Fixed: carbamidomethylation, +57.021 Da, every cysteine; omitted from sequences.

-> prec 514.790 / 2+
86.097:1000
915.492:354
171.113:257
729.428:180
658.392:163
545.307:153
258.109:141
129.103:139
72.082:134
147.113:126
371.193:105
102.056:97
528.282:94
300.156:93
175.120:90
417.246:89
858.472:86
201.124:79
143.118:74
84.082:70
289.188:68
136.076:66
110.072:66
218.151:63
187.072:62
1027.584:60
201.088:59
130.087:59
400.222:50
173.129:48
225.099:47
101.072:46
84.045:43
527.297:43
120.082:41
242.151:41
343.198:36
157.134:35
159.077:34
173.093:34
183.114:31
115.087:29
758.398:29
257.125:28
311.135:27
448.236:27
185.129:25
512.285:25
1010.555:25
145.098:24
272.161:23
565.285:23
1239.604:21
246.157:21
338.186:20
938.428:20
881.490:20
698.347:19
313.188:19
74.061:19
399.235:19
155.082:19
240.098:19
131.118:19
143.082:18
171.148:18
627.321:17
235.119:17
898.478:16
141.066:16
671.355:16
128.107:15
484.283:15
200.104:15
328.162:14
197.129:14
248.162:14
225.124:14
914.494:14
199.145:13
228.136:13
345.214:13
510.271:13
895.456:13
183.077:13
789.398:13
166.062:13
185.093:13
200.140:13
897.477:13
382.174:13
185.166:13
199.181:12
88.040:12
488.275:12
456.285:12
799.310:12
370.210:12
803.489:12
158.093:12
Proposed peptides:
- IGEAIQQAAK (99%)
Modifications: none
Molecular formula: C44H77N13O15
Backbone bonds with an ion: 9 of 9
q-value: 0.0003
Source protein: fumarate hydratase (SMACR_05224, A0A8S8ZTA8)
Order taken from the database: none
Fragment annotation:
- 84.045: imm. E-H2O
- 84.082: imm. K-NH3
- 86.097: imm. L/I
- 101.072: imm. Q
- 102.056: imm. E
- 115.087: int AA-CO
- 129.103: y_1-H2O
- 130.087: y_1-NH3
- 143.082: int AA
- 143.118: a_2
- 147.113: y_1
- 157.134: int AI-CO
- 159.077: int GE-CO
- 171.113: b_2
- 173.093: int EA-CO
- 183.077: int EA-H2O
- 185.129: int AI
- 187.072: int GE
- 200.104: int QA
- 200.140: y_2-H2O
- 201.088: int EA
- 201.124: y_2-NH3
- 218.151: y_2
- 240.098: int GEA-H2O
- 242.151: int IQ
- 257.125: int QQ
- 258.109: int GEA
- 272.161: a_3
- 289.188: y_3
- 300.156: b_3
- 313.188: int AIQ
- 328.162: int QQA
- 343.198: a_4
- 370.210: int IQQ
- 371.193: b_4
- 399.235: y_4-H2O
- 400.222: y_4-NH3
- 417.246: y_4
- 456.285: a_5
- 484.283: b_5
- 528.282: y_5-NH3
- 545.307: y_5
- 658.392: y_6
- 729.428: y_7
- 858.472: y_8
- 897.477: y_9-H2O
- 915.492: y_9

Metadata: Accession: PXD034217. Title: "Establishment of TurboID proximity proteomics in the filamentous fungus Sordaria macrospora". Origin (species): Sordaria macrospora. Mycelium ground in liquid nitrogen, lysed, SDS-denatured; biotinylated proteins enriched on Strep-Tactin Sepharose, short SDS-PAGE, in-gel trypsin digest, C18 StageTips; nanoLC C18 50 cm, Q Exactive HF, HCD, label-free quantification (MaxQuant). Recorded for this sample: material: mycelium; medium: Sordaria Westergaard's medium with 50 nM biotin and 40 mg/L arginine; time: 4 days growth; treatment: biotin boost 10 µM, 30 min; extract: biotin affinity purification (Strep-Tactin). Proteins were digested with trypsin. Spectrometer: Q Exactive HF. The software merged each recognised isotope cluster into one peak at charge 1.